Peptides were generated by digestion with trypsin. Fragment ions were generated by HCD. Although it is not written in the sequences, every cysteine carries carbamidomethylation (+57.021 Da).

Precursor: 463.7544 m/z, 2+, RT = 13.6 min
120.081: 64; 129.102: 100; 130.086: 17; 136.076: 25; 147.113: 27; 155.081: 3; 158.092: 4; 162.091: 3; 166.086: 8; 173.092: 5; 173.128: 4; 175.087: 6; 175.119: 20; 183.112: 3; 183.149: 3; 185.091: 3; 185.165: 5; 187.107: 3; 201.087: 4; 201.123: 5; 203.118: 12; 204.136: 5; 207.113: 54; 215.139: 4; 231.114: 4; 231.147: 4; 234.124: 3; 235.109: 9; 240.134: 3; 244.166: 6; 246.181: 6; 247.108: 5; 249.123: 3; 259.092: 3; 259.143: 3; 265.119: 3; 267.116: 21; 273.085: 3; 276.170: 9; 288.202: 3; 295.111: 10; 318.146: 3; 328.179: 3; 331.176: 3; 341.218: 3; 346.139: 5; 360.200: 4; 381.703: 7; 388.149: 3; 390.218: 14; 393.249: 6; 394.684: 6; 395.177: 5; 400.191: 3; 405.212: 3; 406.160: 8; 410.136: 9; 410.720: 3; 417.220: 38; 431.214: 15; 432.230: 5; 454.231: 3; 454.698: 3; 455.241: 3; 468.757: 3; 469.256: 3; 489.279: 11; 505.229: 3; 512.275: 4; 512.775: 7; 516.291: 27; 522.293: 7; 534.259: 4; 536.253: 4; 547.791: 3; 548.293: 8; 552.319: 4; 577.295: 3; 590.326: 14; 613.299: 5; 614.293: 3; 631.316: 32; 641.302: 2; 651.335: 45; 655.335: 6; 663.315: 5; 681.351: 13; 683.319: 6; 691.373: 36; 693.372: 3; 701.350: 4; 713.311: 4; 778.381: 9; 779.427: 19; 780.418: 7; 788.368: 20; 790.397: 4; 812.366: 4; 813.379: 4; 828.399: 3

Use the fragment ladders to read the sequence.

The neutral mass calculated from the precursor m/z 463.7544 and charge 2+ is 925.494 Da.

We read the y series from the C-terminus, starting from water plus a proton (19.018):
y1 147.113: +128.095 = K
y2 246.181: +99.068 = V
y3 393.249: +147.068 = F
y4 522.293: +129.044 = E
y5 651.335: +129.042 = E
y6 779.427: +128.092 = K
From the last y ion up to MH+: 147.07 = F

b series read N-terminus first; origin at a proton (1.007):
b2 276.170: +275.163 = a gap that could be F + K
b3 405.212: +129.042 = E
b4 534.259: +129.047 = E
Beyond the last b ion, up to the whole peptide (MH+, less water): 374.23 = a gap, left open

Match: FKEEFVK, calculated mass 925.491 Da.

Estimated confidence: 0.99
Annotation:
imm(F)	120.081
y1-H2O	129.102
y1-NH3	130.086
y1	147.113
y2	246.181
b2-NH3	259.143
b2	276.170
y6-NH3 2+	381.703
int EEF-H2O	388.149
y6 2+	390.218
y3	393.249
b3	405.212
int EEF	406.160
parent-NH3 2+	455.241
int EEFV	505.229
y4	522.293
b4	534.259
y5	651.335
b5-H2O	663.315
y6	779.427